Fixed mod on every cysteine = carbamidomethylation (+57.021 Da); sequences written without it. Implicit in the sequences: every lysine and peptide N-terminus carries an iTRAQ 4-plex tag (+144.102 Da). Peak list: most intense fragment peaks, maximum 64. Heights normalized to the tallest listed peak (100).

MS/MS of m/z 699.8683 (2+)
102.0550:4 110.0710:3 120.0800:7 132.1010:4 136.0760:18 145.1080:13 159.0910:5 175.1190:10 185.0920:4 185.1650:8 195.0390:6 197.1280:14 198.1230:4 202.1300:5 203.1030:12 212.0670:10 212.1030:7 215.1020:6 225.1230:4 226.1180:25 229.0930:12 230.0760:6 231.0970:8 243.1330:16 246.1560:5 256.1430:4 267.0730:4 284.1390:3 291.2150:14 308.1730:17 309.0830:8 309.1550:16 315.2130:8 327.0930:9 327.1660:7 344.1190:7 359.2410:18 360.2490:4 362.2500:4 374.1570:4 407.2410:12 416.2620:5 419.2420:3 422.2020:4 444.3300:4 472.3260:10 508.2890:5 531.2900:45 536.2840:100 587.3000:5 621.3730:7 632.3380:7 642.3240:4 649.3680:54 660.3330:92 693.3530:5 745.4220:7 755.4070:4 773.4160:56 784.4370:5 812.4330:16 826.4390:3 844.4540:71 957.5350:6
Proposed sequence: YVEIYPQTEL, 98%
Modifications: only the fixed ones; Theoretical neutral mass: 1397.7200 Da; Matched intensity: 34%; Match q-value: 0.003
Annotation: 102.06 -> immonium E, 132.10 -> y1, 136.08 -> immonium Y, 145.11 -> tag ion, 243.13 -> y2-H2O, 308.17 -> b1, 309.16 -> int. PQT-H2O, 327.17 -> int. PQT, 407.24 -> b2, 508.29 -> a3, 536.28 -> b3, 587.30 -> y5, 621.37 -> a4, 649.37 -> b4, 784.44 -> a5, 812.43 -> b5

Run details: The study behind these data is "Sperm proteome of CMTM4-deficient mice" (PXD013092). Taxon: Mus musculus. Recorded for this sample: material: sperm; itraq mix: Cmtm4 knockout and wild type. Protein cleavage by trypsin. The instrument in this experiment was Q Exactive.